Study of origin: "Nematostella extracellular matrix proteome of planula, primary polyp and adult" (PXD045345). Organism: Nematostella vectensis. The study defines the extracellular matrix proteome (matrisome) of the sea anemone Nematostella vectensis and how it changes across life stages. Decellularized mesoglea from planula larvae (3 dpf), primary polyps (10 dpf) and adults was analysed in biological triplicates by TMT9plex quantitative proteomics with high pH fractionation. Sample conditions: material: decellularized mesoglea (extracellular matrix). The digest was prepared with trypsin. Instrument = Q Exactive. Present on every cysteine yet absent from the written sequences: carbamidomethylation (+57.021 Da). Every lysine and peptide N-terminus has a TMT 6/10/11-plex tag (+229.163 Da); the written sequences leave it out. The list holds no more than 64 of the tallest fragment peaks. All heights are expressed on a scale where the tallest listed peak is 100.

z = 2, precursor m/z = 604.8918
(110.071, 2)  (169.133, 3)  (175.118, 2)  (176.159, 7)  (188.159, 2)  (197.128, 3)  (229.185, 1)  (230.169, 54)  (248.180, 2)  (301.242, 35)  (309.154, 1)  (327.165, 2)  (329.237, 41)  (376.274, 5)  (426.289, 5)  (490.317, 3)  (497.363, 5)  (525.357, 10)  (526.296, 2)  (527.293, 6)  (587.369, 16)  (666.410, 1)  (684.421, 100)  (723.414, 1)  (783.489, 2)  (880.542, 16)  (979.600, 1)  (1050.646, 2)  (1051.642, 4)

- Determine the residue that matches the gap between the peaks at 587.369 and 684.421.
  Subtraction gives 97.052, which matches the residue mass of proline (P) (97.053).

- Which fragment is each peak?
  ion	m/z
PV-CO internal	169.133
PV internal	197.128
intact tag	230.169
a1	301.242
PPN internal	309.154
b1	329.237
y1	376.274
b2	426.289
y2	490.317
a3	497.363
b3	525.357
y3	587.369
y4-H2O	666.410
y4	684.421
y5	783.489
y6	880.542

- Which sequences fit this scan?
  VPVPPNK 99%

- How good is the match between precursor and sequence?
  That is an error of -0.3 ppm, since the calculated m/z is 604.8920.

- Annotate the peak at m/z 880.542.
  The signal at m/z 880.542 corresponds to y6, namely the last 6 residues (PVPPNK), charge 1+.

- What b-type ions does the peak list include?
  b1, b2 and b3.

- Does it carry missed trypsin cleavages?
  There are none.